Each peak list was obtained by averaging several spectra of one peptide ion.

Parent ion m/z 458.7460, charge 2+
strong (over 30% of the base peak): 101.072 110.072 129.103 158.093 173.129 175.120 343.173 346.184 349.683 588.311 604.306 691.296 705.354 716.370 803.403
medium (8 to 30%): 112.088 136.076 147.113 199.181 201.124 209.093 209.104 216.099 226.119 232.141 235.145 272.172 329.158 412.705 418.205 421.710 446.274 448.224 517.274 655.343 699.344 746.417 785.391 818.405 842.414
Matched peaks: {"y1 +R": 175.120, "y2 +G": 232.141, "y3 +N": 346.184, "y5 +EL": 588.311, "y6 +Q": 716.370, "y7 +S": 803.403, "b2 +LS": 201.124, "y1-NH3": 158.093, "y3-NH3": 329.158, "y6-NH3": 699.344, "y6-H2O(2+)": 349.683, "y7-H2O": 785.391, "a2": 173.129, "SQ internal": 216.099, "imm Q": 101.072, "imm R-NH3": 112.088}
Likeliest peptide: LSQELNGR 99%
Calculated monoisotopic mass: 915.4774 Da
Intensity explained: 48%

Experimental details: Organism of origin: Escherichia coli. Dissociation method: HCD.